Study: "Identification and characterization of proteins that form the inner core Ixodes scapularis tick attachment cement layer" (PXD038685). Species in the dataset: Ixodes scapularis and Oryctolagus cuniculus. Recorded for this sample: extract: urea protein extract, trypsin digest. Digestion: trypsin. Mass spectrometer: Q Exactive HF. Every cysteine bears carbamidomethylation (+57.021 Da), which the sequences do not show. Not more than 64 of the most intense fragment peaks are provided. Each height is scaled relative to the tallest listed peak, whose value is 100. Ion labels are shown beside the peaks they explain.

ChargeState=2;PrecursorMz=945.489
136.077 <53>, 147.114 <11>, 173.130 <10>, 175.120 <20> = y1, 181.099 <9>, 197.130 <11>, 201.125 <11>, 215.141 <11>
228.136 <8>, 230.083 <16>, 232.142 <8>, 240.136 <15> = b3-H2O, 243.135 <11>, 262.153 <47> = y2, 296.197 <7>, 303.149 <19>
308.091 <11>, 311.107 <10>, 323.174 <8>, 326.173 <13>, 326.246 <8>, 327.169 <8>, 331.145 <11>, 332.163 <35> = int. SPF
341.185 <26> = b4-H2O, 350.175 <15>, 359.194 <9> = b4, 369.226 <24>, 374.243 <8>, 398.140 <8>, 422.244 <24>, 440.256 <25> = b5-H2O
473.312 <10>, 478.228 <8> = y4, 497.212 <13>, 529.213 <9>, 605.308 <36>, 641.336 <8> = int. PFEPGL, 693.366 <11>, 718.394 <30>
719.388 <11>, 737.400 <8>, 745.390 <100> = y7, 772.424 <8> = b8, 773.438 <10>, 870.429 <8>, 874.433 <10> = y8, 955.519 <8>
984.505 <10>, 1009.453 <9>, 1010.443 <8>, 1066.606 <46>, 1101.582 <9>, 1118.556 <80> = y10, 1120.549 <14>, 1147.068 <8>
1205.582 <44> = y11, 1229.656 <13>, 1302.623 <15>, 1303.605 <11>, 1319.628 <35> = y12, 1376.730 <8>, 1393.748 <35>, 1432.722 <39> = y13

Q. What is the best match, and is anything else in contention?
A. GSLTVLNSPFEPGLTDSR (prob. 99%)